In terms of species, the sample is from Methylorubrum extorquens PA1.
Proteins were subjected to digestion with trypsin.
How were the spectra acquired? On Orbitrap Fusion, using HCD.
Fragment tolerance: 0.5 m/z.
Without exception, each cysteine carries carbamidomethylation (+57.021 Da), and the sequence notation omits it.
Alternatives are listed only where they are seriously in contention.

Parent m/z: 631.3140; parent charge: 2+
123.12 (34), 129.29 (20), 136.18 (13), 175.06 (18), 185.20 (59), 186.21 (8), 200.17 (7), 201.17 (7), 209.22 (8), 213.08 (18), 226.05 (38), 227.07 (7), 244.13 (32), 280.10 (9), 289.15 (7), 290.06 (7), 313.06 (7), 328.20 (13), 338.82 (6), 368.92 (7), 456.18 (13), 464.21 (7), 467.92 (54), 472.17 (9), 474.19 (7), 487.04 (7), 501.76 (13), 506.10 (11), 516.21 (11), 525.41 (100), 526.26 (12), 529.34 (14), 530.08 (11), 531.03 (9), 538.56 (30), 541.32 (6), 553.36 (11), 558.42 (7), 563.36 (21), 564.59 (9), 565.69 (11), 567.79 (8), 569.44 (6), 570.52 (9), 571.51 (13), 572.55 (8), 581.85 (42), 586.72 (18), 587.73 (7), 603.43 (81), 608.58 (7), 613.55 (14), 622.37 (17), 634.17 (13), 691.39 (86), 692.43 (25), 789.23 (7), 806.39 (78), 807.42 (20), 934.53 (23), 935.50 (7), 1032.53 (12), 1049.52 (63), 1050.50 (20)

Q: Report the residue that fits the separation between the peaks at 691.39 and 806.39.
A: It works out to 115.00, which fits aspartate (D) (residue mass 115.03).

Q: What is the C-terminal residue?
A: R (arginine).

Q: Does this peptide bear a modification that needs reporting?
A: No, there is none to report.

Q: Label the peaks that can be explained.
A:
175.06,y1
563.36,y5
691.39,y7
806.39,y8
934.53,y9
467.92,y9²⁺
1049.52,y10
525.41,y10²⁺
581.85,y11²⁺
213.08,b2
328.20,b3
456.18,b4
1032.53,y10-NH3
553.36,b5-H2O
185.20,a2
622.37,p-H2O²⁺
692.43,y7 iso1
807.42,y8 iso1
935.50,y9 iso1
1050.50,y10 iso1

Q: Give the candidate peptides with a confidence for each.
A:
#1 VIDKDGAGAMER	99%

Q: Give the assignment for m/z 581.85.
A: The peak at m/z 581.85 belongs to y11²⁺, i.e. the last 11 residues (IDKDGAGAMER), charge 2+.

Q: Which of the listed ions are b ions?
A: b2, b3 and b4.